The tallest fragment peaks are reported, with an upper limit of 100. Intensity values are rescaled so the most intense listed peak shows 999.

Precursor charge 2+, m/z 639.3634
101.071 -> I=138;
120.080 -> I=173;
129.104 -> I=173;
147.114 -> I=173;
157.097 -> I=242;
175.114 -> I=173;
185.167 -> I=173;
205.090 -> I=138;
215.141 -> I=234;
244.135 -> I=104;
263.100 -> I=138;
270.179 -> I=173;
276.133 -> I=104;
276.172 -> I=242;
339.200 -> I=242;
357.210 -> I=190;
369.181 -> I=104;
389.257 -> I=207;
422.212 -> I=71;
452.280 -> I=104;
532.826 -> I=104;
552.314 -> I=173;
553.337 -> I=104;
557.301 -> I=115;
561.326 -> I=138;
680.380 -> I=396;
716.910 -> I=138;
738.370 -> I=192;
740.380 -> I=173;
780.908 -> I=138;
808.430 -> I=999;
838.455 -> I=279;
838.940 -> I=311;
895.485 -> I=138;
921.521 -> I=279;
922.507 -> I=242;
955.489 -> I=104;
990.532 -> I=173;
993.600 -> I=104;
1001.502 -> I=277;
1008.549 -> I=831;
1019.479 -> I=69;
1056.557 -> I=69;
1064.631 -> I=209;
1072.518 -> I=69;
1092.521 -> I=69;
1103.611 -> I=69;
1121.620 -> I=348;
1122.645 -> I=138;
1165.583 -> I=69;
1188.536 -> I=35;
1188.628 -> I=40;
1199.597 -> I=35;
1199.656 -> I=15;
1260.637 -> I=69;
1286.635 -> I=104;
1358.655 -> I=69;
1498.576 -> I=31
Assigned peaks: Q immonium at 101.071, a2 at 129.104, b2 at 157.097, int IT at 215.141, b3 at 270.179, y2 at 276.172, b4-H2O at 339.200, b4 at 357.210, y3 at 389.257, b5-H2O at 452.280, y4 at 552.314, y9²⁺ at 561.326, y5 at 680.380, y6 at 808.430, y7 at 921.521, y8-H2O at 990.532, y8 at 1008.549, b10 at 1103.611, y9 at 1121.620
Rank 1: GVLSLQQYITR
Match confidence: high, 99%
Mods: none | Calculated mass: 1276.7139 Da | Share of listed intensity explained: 52% | Measured neutral mass: 1276.712 Da

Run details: Conditions of this sample: organism: Schwanniomyces etchellsii; strain: CECT 11406; material: yeast cells. Digest: trypsin. Spectra were acquired on TripleTOF 6600+.